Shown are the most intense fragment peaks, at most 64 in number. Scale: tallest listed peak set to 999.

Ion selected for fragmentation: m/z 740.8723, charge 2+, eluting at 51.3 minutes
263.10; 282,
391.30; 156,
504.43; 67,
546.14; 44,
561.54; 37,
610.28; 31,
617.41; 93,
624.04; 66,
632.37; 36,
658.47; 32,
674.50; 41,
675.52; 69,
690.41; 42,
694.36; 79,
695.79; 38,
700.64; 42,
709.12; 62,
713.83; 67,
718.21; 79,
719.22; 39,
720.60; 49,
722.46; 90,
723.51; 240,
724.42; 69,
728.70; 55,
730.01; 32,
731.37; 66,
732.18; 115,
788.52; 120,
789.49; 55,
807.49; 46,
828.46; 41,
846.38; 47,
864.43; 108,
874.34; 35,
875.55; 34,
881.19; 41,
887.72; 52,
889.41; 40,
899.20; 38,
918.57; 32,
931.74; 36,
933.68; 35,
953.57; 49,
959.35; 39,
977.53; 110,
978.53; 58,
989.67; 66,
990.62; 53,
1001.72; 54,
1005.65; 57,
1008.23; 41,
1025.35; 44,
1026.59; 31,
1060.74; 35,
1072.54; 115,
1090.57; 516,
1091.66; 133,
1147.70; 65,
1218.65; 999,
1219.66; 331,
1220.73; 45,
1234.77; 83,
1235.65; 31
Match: M(ox)VSSADEGAILKPF
P(correct): 98%
Modified residues: oxidation on M1
Formula: C65H105N15O22S
Monoisotopic mass: 1479.7279 Da
Share of listed intensity explained: 59%
Backbone bonds with an ion: 8 of 13
Neutral mass: 1479.730 Da
Order not fixed by the main ion series: M1-V2, D6-A9, P13-F14
Annotated peaks: b12 1218.65, b11 1090.57, b12 iso1 1219.66, y2 263.10, y3 391.30, b11 iso1 1091.66, precursor-H2O++ 732.18, b11-H2O 1072.54, b10 977.53, b9 864.43, y5 617.41, y12 1234.77, y4 504.43, y9 989.67, y11 1147.70, b10 iso1 978.53, y9 iso1 990.62, b9-H2O 846.38, y10 1060.74, y12 iso1 1235.65

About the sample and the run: Differential ultracentrifugation (10 000 S and 100 S), protein extraction, SDS-PAGE with 10 slices per lane, in-gel trypsin digestion, C18 ZipTip cleanup, Easy-nLC II nano-HPLC with LTQ Orbitrap Velos MS/MS. Sample conditions: run type: fraction series; organism: Methanosaeta and Candidatus Velamenicoccus archaeovorus (enrichment culture); material: cells; medium: methanogenic medium with limonene as carbon source; fraction: gel slice 01. Enzymatic digestion was performed using trypsin. Note that the data were acquired on LTQ Orbitrap Velos with CID fragmentation. Fragment tolerance: 0.5 m/z.